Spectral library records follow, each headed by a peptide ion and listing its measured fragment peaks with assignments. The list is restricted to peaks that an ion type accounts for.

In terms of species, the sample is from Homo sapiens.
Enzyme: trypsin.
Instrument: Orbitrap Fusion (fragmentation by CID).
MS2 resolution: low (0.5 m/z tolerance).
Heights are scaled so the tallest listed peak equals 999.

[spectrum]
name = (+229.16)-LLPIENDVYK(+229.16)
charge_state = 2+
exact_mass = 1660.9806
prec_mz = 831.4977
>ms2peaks
315.3 / 75 "a(1)"
343.2 / 271 "b(1)"
376.2 / 88 "y(1)"
428.3 / 57 "a(2)"
456.3 / 441 "b(2)"
539.3 / 110 "y(2)"
603.8 / 26 "y(8) 2+"
638.4 / 277 "y(3)"
660.4 / 54 "y(9) 2+"
666.4 / 53 "b(4)"
795.5 / 92 "b(5)"
796.5 / 28 "b(5) M+1"
822.7 / 77 "prec-H2O 2+"
867.5 / 113 "y(5)"
1024.5 / 247 "b(7)"
1025.5 / 23 "b(7) M+1"
1109.5 / 30 "y(7)"
1123.6 / 69 "b(8)"
1189.6 / 26 "y(8)-NH3"
1206.6 / 999 "y(8)"
1207.6 / 107 "y(8) M+1"
1286.6 / 73 "b(9)"
1319.7 / 212 "y(9)"
1320.6 / 28 "y(9) M+1"
Conf.: 99%

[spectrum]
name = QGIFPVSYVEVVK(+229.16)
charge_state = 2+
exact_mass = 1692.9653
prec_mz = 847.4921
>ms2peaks
299.1 / 311 "b(3)"
376.2 / 877 "y(1)"
377.1 / 272 "y(1) M+1"
446.2 / 193 "b(4)"
475.3 / 690 "y(2)"
476.2 / 226 "y(2) M+1"
574.3 / 281 "y(3)"
625.2 / 999 "y(9) 2+ or b(6)-NH3"
698.7 / 777 "y(10) 2+"
703.4 / 459 "y(4)"
802.5 / 339 "y(5)"
965.5 / 284 "y(6)"
1052.6 / 417 "y(7)"
1248.7 / 759 "y(9)"
Conf.: 99%